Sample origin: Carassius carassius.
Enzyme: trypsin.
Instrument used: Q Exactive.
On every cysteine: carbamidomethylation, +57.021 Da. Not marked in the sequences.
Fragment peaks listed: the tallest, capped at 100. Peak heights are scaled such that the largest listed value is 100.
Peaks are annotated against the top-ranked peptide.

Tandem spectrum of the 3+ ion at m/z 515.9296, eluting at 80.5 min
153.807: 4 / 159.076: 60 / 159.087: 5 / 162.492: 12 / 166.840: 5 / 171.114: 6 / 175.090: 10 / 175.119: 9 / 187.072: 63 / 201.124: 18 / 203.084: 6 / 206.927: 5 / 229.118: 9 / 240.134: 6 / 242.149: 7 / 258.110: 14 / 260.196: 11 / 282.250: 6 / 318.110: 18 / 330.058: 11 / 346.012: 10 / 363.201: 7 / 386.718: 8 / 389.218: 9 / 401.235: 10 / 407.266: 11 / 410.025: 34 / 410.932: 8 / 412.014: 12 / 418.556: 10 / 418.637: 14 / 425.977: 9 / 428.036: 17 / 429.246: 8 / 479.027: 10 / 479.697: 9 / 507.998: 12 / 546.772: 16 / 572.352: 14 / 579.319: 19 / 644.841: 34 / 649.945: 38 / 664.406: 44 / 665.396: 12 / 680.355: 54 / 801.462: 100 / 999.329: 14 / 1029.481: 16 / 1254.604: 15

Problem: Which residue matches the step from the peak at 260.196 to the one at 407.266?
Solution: The gap amounts to 147.070; the matching residue is phenylalanine (F) at residue mass 147.068.

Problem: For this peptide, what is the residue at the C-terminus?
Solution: Lysine, symbol K.

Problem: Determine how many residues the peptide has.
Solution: Length: 14 residues.

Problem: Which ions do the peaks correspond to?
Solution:
ion	m/z
y2+	260.196
y3+	407.266
y6+	664.406
y7+	801.462
y7++	401.235
y10++	579.319
y11++	644.841
y12++	680.355
b2+	187.072
b3+	258.110
a2+	159.076
internal AM-CO	175.090
internal SL	201.124
internal AM	203.084
internal DL	229.118
internal LQ	242.149
internal AMD	318.110

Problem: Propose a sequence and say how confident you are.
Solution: GEAMDLQHGSLFLK - 0.99

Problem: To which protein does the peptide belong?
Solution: L-lactate dehydrogenase (LOC113067301, A0A6P6MFM4, Carassius auratus), residues 61 to 74.